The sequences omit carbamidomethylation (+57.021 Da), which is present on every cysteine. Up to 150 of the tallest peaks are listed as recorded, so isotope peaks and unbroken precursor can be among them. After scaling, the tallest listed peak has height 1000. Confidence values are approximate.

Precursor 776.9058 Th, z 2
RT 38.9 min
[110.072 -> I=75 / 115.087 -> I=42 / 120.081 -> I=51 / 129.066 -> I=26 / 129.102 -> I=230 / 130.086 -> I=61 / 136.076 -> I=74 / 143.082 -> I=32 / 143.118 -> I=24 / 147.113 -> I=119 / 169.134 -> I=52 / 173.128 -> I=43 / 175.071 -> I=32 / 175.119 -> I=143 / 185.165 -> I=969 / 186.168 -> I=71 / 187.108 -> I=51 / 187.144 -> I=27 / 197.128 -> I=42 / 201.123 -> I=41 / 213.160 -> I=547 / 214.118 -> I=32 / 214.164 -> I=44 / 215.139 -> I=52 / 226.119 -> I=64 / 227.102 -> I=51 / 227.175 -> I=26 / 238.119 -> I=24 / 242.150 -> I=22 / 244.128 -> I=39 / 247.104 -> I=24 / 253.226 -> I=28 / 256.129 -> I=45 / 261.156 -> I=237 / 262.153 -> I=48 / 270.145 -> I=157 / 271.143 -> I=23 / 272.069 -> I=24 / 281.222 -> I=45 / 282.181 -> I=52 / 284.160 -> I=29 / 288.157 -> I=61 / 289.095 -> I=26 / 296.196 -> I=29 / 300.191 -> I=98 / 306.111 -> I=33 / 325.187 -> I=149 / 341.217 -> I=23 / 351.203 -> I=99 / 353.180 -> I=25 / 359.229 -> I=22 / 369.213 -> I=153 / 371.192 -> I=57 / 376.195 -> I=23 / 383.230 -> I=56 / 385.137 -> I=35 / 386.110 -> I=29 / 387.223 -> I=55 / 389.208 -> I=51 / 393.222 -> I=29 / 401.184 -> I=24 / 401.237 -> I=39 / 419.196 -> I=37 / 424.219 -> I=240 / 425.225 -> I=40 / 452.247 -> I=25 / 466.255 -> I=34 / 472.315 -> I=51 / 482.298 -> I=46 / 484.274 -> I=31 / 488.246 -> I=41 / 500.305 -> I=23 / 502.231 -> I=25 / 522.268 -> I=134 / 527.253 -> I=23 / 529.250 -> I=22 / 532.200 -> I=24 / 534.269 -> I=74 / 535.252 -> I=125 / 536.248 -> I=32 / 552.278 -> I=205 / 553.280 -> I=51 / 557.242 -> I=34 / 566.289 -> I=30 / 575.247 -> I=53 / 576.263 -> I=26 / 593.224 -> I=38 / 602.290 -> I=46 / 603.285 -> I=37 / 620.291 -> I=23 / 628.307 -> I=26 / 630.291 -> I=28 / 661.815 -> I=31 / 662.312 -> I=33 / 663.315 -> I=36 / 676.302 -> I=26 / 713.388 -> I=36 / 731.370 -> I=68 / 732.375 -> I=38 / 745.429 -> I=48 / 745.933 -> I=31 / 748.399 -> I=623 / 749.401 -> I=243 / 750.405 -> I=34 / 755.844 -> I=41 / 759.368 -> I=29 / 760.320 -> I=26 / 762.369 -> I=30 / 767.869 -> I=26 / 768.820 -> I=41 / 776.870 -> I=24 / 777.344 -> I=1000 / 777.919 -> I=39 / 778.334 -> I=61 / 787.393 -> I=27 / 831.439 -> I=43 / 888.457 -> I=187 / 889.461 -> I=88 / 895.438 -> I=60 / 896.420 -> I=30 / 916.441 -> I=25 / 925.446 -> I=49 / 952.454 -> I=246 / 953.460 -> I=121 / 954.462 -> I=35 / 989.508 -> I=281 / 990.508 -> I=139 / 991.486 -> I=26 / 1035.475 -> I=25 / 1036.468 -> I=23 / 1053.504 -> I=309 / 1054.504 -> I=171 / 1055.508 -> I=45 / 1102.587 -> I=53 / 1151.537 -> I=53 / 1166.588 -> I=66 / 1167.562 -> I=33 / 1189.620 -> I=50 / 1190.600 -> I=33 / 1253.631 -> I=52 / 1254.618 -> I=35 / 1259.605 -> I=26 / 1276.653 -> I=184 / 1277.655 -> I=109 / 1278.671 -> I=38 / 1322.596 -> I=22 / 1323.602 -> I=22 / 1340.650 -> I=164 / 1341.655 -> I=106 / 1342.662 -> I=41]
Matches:
1. LVSSLTGM[Oxidation]PVQYNK	99%
Theoretical neutral mass: 1551.7967 Da
Intensity explained: 67%
Backbone bonds with an ion: 11 of 13
Labelled peaks: 129.102: y1-18 | 130.086: y1-17 | 136.076: imm Y | 147.113: y1 | 169.134: PV-28 internal | 173.128: SL-28 internal | 175.071: SS internal | 185.165: a2 | 186.168: a2 isotope | 187.108: VS internal | 187.144: LT-28 internal | 197.128: PV internal | 201.123: SL internal | 213.160: b2 | 214.164: b2 isotope | 215.139: LT internal | 244.128: y2-17 | 261.156: y2 | 270.145: SSL-18 internal | 282.181: b3-18 | 288.157: SSL internal | 300.191: b3 | 306.111: TGM[Oxidation] internal | 325.187: PVQ internal | 359.229: a4 | 369.213: b4-18 | 387.223: b4 | 401.184: GM[Oxidation]PV internal | 419.196: LTGM[Oxidation] internal | 424.219: y3 | 425.225: y3 isotope | 472.315: a5 | 482.298: b5-18 | 500.305: b5 | 527.253: y9(2+) | 534.269: y4-18 | 535.252: y4-17 | 552.278: y4 | 553.280: y4 isotope | 602.290: PVQYN internal | 662.312: y12-17(2+) | 731.370: y6-17 | 732.375: y6-17 isotope | 748.399: y6 | 749.401: y6 isotope | 750.405: y6 2nd isotope | 831.439: y7-64 | 888.457: y8-64 | 889.461: y8-64 isotope | 895.438: y7 | 952.454: y8 | 953.460: y8 isotope | 954.462: y8 2nd isotope | 989.508: y9-64 | 990.508: y9-64 isotope | 1053.504: y9 | 1054.504: y9 isotope | 1055.508: y9 2nd isotope | 1102.587: y10-64 | 1166.588: y10 | 1189.620: y11-64 | 1253.631: y11 | 1276.653: y12-64 | 1277.655: y12-64 isotope | 1340.650: y12 | 1341.655: y12 isotope | 1342.662: y12 2nd isotope

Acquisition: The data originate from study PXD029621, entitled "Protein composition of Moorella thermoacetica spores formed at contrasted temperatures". Sample: Moorella thermoacetica ATCC 39073. The sample: strain: ATCC 39073; material: spores; treatment: sporulation at 55 °C; medium: meat liver agar; extract: total spore protein extract. The proteins were cleaved with trypsin. Which instrument and fragmentation? Exactive Plus and HCD.